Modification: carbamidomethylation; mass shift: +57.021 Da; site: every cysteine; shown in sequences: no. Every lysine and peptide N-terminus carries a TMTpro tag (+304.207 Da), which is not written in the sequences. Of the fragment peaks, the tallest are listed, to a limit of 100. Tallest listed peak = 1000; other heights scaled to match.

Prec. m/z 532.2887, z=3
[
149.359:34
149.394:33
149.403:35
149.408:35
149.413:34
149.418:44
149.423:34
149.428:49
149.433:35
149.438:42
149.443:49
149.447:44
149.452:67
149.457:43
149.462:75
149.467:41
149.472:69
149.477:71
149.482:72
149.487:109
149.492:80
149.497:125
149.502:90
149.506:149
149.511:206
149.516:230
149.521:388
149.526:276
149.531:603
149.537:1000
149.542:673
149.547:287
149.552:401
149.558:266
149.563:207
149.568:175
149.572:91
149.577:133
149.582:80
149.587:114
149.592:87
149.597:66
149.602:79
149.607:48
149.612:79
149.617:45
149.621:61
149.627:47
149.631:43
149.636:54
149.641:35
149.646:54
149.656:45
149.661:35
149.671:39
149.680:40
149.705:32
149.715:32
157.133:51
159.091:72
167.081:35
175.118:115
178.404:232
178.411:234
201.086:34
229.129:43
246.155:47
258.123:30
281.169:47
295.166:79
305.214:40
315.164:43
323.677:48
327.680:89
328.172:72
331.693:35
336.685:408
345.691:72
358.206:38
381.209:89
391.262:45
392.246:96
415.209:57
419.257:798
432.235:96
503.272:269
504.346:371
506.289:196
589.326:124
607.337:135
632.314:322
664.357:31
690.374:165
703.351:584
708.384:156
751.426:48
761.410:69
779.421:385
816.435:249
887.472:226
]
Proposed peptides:
- SNTTAIAEAWAR [99%]
Elemental formula: C63[13C]7H112N18[15N]2O22 | Theoretical neutral mass: 1593.8436 Da | Error: +0.4 ppm | Share of listed intensity explained: 25% | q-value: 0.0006 | Neutral mass: 1593.844 Da | Cleavage: one end was not made by the enzyme
Annotated peaks: y1 = 175.118, y2 = 246.155, y3 = 432.235, y4 = 503.272, y5 = 632.314, y6 = 703.351, y7 = 816.435, y8 = 887.472, b1 = 392.246, b2 = 506.289, b3 = 607.337, b4 = 708.384, b5 = 779.421, y2-NH3 = 229.129, y3-NH3 = 415.209, b3-H2O = 589.326, b4-H2O = 690.374, b5-H2O = 761.410, a5 = 751.426, immonium W = 159.091, intact tag = 305.214

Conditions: Organism of origin: Homo sapiens. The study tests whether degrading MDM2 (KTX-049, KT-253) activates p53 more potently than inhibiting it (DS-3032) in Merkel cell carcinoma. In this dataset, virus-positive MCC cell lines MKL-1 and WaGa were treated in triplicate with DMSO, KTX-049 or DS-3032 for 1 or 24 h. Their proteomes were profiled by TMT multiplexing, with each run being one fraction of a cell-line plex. Digest: trypsin. The peptide ions were fragmented by HCD; the mass spectrometer was Orbitrap Fusion Lumos.